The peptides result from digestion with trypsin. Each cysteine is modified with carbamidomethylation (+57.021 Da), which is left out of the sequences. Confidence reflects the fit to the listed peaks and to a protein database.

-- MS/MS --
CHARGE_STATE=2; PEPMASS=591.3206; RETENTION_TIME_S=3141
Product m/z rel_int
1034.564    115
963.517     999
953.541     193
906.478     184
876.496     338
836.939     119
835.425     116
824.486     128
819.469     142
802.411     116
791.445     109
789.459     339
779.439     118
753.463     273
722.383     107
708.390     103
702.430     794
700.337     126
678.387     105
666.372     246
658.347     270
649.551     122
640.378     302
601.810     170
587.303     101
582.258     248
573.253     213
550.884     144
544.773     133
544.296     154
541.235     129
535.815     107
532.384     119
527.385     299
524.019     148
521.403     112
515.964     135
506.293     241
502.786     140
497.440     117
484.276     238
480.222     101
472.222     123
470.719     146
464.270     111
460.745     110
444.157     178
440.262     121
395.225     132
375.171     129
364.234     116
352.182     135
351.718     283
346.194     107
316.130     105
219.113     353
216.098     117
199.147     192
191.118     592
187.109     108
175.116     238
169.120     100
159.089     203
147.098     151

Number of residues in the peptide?
It has 11 residues.

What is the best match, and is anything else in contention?
1. FASSSPVAFLR (confident)

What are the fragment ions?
{"y1": 175.116, "y6": 702.430, "y6^2": 351.718, "y7": 789.459, "y8": 876.496, "y9": 963.517, "y10": 1034.564, "b2": 219.113, "b4-H2O": 375.171, "a2": 191.118}

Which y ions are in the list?
y1, y6, y7, y8, y9 and y10.

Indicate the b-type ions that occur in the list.
b2.